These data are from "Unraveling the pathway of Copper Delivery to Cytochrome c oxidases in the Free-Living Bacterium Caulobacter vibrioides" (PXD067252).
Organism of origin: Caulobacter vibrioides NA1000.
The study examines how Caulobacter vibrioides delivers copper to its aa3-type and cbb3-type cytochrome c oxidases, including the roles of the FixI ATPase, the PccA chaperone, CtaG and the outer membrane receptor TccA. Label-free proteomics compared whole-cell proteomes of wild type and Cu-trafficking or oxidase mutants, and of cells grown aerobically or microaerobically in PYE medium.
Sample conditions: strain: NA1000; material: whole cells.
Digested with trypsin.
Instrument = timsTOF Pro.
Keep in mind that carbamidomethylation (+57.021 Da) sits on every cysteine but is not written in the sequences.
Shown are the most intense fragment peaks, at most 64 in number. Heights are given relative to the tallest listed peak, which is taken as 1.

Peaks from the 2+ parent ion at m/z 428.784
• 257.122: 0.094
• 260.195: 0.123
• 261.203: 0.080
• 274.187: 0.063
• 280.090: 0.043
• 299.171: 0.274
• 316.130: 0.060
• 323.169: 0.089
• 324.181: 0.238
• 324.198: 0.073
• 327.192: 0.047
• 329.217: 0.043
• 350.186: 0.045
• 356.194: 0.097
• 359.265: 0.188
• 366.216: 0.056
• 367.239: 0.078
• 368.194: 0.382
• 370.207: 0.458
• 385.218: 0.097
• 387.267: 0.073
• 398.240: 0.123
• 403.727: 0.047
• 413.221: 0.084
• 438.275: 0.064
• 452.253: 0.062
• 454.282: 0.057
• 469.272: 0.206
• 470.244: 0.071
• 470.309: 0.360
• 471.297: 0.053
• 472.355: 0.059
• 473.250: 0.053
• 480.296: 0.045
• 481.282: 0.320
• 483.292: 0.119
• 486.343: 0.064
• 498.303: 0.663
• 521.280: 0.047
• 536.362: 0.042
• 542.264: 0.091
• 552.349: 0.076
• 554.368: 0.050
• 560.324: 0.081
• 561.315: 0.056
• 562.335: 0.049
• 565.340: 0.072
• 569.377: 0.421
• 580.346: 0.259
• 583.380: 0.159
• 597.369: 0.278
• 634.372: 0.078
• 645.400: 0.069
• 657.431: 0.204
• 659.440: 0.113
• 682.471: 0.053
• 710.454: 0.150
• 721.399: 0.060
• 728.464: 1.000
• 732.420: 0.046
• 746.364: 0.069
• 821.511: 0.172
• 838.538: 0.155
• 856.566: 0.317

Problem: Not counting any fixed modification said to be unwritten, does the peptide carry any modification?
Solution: The answer is no.

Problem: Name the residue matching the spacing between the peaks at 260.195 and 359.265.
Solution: The gap is 99.070, which matches valine (V), residue mass 99.068.

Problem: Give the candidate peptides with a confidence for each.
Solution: KAGQIVLK
Conf.: very strong

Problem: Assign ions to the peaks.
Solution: internal AGQ = 257.12; y(2) = 260.20; internal GQI = 299.17; y(6)++ = 329.22; y(3) = 359.27; b(4)-NH3 = 368.19; internal AGQI = 370.21; b(4) = 385.22; internal GQIV = 398.24; a(5) = 470.31; b(5)-H2O = 480.30; b(5)-NH3 = 481.28; b(5) = 498.30; a(6) = 569.38; b(6)-NH3 = 580.35; y(5)-NH3 = 583.38; b(6) = 597.37; y(6) = 657.43; b(7) = 710.45; y(7) = 728.46

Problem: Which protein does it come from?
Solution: FtsZ-localized protein C (fzlC, A0A0H3C3S1), residues 549 to 556.

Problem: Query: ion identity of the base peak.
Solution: The signal at m/z 728.464 corresponds to y(7), namely the last 7 residues (AGQIVLK), charge 1+.

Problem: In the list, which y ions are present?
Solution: y2, y3, y6 and y7.

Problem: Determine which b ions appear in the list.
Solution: b4, b5, b6 and b7.